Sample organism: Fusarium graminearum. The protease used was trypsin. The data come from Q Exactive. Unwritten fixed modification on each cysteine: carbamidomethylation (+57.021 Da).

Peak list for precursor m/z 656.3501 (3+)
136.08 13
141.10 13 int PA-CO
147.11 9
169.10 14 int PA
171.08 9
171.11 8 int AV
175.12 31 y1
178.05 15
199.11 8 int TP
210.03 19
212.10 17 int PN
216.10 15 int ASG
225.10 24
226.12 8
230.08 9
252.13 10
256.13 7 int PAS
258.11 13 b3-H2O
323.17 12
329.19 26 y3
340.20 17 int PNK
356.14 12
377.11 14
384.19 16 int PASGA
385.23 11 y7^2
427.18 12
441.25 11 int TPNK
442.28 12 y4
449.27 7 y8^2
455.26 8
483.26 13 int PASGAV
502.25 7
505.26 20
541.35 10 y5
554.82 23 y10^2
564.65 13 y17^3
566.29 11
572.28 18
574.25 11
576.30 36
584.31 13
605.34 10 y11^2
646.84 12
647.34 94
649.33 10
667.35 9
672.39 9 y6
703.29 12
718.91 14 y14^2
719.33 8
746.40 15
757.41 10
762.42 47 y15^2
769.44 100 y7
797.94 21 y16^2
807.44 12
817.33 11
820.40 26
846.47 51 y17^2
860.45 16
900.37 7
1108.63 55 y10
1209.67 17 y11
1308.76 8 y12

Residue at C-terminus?
Arginine, R.

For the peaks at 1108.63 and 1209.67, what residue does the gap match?
The distance between the peaks is 101.04, which fits the residue mass of threonine (T), 101.05.

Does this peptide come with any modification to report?
No modification to report.

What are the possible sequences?
SSTPASGAVTPNKPMVIPGR (confidence 0.99)